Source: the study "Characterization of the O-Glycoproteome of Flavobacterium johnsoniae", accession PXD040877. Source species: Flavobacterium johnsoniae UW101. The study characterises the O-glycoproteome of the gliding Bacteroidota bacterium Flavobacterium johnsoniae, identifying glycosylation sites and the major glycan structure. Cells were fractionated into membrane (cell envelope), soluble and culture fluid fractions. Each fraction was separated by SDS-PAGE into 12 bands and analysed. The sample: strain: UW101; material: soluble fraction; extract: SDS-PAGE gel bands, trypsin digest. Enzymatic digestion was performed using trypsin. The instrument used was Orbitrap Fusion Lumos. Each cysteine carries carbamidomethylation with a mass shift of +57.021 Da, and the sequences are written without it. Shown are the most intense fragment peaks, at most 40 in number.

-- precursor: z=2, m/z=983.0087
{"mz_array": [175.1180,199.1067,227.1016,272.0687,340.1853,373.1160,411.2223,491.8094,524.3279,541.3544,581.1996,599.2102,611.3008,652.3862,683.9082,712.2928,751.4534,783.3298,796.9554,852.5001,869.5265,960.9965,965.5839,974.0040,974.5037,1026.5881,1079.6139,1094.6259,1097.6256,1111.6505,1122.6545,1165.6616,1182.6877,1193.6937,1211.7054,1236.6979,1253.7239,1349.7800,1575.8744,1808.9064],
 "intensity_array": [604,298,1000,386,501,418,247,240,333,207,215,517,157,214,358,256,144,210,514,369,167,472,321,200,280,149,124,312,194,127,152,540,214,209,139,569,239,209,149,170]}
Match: CQ[Ammonia-loss]TPELAAEITVQPIRR (0.75)
Observed mass: 1964.003 Da
Fragment annotation: 175.12 y1, 541.35 y4, 869.53 y7, 491.81 y8^2+, 1111.65 y9, 1182.69 y10, 1253.72 y11, 683.91 y12^2+, 796.96 y14^2+, 272.07 b2, 373.12 b3, 599.21 b5, 712.29 b6, 783.33 b7, 524.33 y4-17, 652.39 y5-17, 751.45 y6-17, 852.50 y7-17, 965.58 y8-17, 1094.63 y9-17, 1165.66 y10-17, 1236.70 y11-17, 1349.78 y12-17, 1575.87 y14-17, 581.20 b5-18, 974.00 precursor-18^2+, 974.50 precursor-17^2+, 199.11 int TP, 227.10 int PE, 340.19 int PEL, 411.22 int PELA, 611.30 int PELAAE